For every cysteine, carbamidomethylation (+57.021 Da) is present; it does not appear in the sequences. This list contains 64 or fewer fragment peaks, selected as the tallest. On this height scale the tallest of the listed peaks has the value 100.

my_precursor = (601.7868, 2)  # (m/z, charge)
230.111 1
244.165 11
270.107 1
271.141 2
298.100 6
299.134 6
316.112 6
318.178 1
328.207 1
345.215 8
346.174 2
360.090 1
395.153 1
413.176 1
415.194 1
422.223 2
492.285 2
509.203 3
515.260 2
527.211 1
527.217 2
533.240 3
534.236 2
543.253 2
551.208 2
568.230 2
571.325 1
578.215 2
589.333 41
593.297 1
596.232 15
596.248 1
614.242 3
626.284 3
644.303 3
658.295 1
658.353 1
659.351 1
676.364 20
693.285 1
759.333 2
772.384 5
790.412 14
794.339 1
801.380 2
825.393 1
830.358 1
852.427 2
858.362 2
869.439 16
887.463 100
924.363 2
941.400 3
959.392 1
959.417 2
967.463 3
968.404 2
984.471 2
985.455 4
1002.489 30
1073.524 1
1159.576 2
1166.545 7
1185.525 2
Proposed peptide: EADPNSPFTPK
Confidence in the match: 0.99
Mods: none
Chemical formula: C53H79N13O19
Theoretical neutral mass: 1201.5615 Da
Precursor mass error: -2.1 ppm
Bonds covered: 9 of 10
Taxon: Caulobacter vibrioides
Measured neutral mass: 1201.559 Da
Residues the ladder does not order: P10-K11
Fragment assignments:
* 887.463 = y8
* 589.333 = y5
* 1002.489 = y9
* 676.364 = y6
* 869.439 = y8-H2O
* 596.232 = b6-H2O
* 790.412 = y7
* 244.165 = y2
* 345.215 = y3
* 316.112 = b3
* 298.100 = b3-H2O
* 299.134 = int. PNS
* 772.384 = y7-H2O
* 985.455 = y9-NH3
* 509.203 = b5-H2O
* 941.400 = b9-H2O
* 644.303 = int. PNSPFT
* 614.242 = b6
* 543.253 = int. PNSPF
* 492.285 = y4
* 959.417 = b9
* 346.174 = int. PFT
* 984.471 = y9-H2O
* 858.362 = b8
* 659.351 = y6-NH3
* 1073.524 = y10
* 395.153 = b4-H2O
* 658.353 = y6-H2O
* 693.285 = b7-H2O
* 527.211 = b5
* 571.325 = y5-H2O

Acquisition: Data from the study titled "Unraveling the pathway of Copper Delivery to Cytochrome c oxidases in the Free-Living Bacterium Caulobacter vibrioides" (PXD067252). The analysed material came from Caulobacter vibrioides NA1000. Experimental condition: strain: NA1000; material: whole cells. Digestion of the proteins employed trypsin. Mass spectrometer used: timsTOF Pro.